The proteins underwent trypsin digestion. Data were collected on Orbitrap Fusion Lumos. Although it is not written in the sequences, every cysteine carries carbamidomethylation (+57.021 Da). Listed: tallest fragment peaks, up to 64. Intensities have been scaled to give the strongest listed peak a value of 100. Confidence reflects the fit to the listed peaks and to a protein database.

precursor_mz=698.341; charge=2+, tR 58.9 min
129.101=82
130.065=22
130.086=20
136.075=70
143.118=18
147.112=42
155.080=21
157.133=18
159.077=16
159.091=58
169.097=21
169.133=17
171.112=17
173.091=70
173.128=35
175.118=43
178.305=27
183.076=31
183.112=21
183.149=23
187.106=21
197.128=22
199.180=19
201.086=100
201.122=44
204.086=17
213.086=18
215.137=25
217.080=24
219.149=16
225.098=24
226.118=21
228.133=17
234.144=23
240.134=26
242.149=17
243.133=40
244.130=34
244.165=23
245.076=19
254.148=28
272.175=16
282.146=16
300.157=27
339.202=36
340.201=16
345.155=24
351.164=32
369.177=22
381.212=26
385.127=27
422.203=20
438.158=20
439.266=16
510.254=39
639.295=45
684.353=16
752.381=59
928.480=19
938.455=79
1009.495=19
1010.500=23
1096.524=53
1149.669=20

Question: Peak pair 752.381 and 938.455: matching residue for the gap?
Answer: Gap of 186.074 observed, consistent with residue mass 186.079 for tryptophan (W).

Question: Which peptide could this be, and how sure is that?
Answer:
1. EAVSAWLEEFSK 99%

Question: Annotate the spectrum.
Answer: 129.101 = y1-H2O+, 130.086 = y1-NH3+, 147.112 = y1+, 159.091 = imm(W), 173.091 = a2+, 183.076 = b2-H2O+, 201.086 = b2+, 234.144 = y2+, 282.146 = b3-H2O+, 300.157 = b3+, 345.155 = internal-SAW, 369.177 = b4-H2O+, 381.212 = y3+, 510.254 = y4+, 639.295 = y5+, 752.381 = y6+, 938.455 = y7+, 1009.495 = y8+, 1010.500 = y8+ isotope, 1096.524 = y9+

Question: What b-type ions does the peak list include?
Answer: b2 and b3.

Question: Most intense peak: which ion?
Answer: That's b2+ at m/z 201.086, in other words the first 2 residues (EA), charge 1+.

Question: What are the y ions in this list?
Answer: y1, y2, y3, y4, y5, y6, y7, y8 and y9.

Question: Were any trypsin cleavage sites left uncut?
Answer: None were missed.